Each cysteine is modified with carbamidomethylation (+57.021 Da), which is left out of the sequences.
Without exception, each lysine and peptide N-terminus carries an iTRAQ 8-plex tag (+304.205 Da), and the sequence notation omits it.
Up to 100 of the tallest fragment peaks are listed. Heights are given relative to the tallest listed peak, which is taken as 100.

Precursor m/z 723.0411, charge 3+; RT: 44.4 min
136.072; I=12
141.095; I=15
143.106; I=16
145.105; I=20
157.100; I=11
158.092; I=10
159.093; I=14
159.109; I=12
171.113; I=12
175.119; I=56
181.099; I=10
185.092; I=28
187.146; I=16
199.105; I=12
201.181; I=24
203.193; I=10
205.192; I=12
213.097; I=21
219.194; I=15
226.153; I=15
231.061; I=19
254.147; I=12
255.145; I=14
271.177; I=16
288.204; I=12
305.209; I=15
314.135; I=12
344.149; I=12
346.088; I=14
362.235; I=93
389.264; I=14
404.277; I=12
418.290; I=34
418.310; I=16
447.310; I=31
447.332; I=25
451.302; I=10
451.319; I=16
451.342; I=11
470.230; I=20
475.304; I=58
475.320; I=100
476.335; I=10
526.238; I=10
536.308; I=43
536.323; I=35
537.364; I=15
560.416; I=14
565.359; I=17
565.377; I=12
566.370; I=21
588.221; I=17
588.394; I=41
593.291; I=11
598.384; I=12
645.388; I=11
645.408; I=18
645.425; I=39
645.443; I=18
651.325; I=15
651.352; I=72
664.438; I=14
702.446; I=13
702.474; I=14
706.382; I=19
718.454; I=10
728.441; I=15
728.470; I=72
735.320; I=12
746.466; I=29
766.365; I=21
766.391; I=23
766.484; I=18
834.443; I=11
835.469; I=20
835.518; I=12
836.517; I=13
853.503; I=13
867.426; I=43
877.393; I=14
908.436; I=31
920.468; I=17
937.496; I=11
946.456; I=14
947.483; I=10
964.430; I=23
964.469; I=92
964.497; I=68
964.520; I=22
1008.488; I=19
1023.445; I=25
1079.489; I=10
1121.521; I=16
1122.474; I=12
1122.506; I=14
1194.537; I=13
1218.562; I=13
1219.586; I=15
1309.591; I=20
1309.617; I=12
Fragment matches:
| m/z | ion |
|---|---|
| 175.119 | y1 |
| 288.204 | y2 |
| 536.323 | y4 |
| 651.352 | y5 |
| 766.365 | y6 |
| 867.426 | y7 |
| 964.469 | y8 |
| 1079.489 | y9 |
| 1194.537 | y10 |
| 362.235 | b1 |
| 475.320 | b2 |
| 588.394 | b3 |
| 645.425 | b4 |
| 746.466 | b5 |
| 158.092 | y1-NH3 |
| 271.177 | y2-NH3 |
| 946.456 | y8-H2O |
| 728.470 | b5-H2O |
| 560.416 | a3 |
| 314.135 | internal DPT |
Possible peptides:
1. GLLGTLNDDPTDDFTLR: near certain, 99%
Chemical formula: C87[13C]7H151N24[15N]O33 | Precursor error: -4.5 ppm | Explained intensity: 36% | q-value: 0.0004 | Source protein: Sushi domain containing 2 (SUSD2, A0ABI7ZJR8) | Residues: 595-611 | Protein's organism: Felis catus | Precursor neutral mass: 2166.101 Da

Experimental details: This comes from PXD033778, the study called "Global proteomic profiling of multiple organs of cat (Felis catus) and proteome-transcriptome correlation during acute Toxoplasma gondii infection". The sample was prepared from Felis catus. Recorded for this sample: time: 7 days post-infection. Cleaved with trypsin. What were the spectra measured on? TripleTOF 5600.